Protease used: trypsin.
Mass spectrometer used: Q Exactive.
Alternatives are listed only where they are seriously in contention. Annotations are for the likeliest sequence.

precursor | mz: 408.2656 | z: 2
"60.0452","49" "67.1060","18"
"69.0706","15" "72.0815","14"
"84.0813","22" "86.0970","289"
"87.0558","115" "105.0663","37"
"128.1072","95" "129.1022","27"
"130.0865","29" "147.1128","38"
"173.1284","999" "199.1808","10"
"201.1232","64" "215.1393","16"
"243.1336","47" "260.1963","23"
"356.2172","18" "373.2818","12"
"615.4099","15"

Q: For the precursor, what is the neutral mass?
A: 814.517 Da, obtained as 2 × (m/z − 1.00728).

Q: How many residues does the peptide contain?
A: The peptide has 7 residues.

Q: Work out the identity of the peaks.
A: 147.1128: y1 +K | 260.1963: y2 +L | 373.2818: y3 +L | 615.4099: y5 +IE | 201.1232: b2 +SI | 129.1022: y1-H2O | 130.0865: y1-NH3 | 60.0452: a1 | 173.1284: a2 | 215.1393: internal IE-CO | 243.1336: internal IE | 356.2172: internal IIE | 84.0813: imm K-NH3 | 86.0970: imm L/I

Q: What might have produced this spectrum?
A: SIIELLK, 0.95

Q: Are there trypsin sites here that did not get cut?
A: No missed sites.

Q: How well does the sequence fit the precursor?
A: The computed m/z is 408.2655; the error is therefore +0.3 ppm.